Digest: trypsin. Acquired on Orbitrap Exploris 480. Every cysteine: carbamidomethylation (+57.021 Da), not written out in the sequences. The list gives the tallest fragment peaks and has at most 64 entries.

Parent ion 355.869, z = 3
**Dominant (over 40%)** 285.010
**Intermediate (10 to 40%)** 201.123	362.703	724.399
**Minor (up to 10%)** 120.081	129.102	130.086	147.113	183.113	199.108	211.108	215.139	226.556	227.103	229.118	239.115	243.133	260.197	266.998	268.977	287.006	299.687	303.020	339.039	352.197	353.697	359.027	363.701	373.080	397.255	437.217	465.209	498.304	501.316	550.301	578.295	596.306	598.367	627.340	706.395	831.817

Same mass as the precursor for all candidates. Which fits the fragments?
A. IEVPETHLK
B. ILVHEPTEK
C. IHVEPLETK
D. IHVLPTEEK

A, IEVPETHLK. Matched b and y ions per candidate: 8 for A, 1 for B, 1 for C and 1 for D.

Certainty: 99%
Explained peaks: 129.102: y1-H2O; 130.086: y1-NH3; 147.113: y1; 215.139: a2; 243.133: b2; 260.197: y2; 352.197: THL internal; 353.697: y6-H2O²⁺; 362.703: y6²⁺; 397.255: y3; 465.209: PETH internal; 498.304: y4; 578.295: PETHL internal; 627.340: y5; 706.395: y6-H2O; 724.399: y6